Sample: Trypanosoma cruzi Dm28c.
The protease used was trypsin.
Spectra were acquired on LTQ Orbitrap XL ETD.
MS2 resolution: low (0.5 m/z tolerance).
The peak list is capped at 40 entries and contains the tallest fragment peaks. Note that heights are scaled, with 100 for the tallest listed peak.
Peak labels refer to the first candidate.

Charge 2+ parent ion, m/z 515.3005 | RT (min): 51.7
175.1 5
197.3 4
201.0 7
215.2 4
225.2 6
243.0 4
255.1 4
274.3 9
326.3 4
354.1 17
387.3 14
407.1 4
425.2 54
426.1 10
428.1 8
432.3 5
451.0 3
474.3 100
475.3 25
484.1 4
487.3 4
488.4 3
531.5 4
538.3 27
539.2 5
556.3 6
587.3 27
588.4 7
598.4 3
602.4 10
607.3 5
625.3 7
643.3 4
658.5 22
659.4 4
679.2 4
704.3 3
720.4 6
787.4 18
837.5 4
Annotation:
175.1	y1
274.3	y2
387.3	y3
474.3	y4
587.3	y5
658.5	y6
787.4	y7
243.0	b2
556.3	b5
643.3	b6
225.2	b2-H2O
354.1	b3-H2O
425.2	b4-H2O
538.3	b5-H2O
625.3	b6-H2O
837.5	b8-H2O
215.2	a2
426.1	b4-H2O isotope
475.3	y4 isotope
539.2	b5-H2O isotope
588.4	y5 isotope
659.4	y6 isotope
Proposed peptide: ELEAISLVR
P(correct): 0.99
Elemental formula: C45H80N12O15; Calculated mass: 1028.5866 Da; Intensity explained: 82%; Protein: ATP-dependent 6-phosphofructokinase (pfk, Q4E657); Protein's organism: Trypanosoma cruzi; Precursor neutral mass: 1028.586 Da; Order taken from the database: E1-L2